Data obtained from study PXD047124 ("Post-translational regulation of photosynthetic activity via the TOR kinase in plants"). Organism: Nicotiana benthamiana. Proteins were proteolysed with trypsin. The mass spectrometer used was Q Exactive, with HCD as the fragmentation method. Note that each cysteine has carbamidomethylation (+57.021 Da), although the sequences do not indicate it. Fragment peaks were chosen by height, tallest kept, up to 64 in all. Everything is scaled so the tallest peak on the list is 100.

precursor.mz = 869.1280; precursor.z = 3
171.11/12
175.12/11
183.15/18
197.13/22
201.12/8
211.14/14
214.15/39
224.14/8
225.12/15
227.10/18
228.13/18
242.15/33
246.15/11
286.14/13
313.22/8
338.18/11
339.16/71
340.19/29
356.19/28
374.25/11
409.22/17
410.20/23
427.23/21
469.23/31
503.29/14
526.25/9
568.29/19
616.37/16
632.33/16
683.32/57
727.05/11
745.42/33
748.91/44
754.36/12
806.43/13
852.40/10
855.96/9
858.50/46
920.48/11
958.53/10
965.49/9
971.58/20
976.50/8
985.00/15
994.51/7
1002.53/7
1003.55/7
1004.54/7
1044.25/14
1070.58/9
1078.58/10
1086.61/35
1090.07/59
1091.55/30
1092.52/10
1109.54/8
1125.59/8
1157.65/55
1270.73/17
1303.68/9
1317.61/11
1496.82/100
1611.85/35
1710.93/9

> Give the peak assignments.
y1 175.12
y2 246.15
y3 374.25
y4 503.29
y5 616.37
y6 745.42
y7 858.50
y8 971.58
y9 1086.61
y10 1157.65
y11 1270.73
y13 1496.82
y13²⁺ 748.91
y14 1611.85
y14²⁺ 806.43
y15 1710.93
y15²⁺ 855.96
y16²⁺ 920.48
y17²⁺ 985.00
y19²⁺ 1090.07
y20²⁺ 1125.59
b2 242.15
b3 356.19
b4 427.23
b9 994.51
b10 1109.54
b2-H2O 224.14
b2-NH3 225.12
b3-H2O 338.18
b3-NH3 339.16
b4-H2O 409.22
b4-NH3 410.20
b9-H2O 976.50
b12-H2O 1317.61
a2 214.15
int PL-CO 183.15
int PL 211.14
int PE 227.10
int LN 228.13
int PLEE 469.23
int PEIAD 526.25
int PLEEV 568.29
int PLEEVD 683.32

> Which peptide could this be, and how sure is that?
QLNAPLEEVDPEIADIIELEKAR
Est. probability: 99%
Alternatives: none

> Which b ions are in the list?
b2, b3, b4, b9 and b10.

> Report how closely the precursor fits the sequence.
Referenced to the computed m/z of 869.1288, the error is -1.0 ppm.

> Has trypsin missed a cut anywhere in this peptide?
1 left uncut: after K21.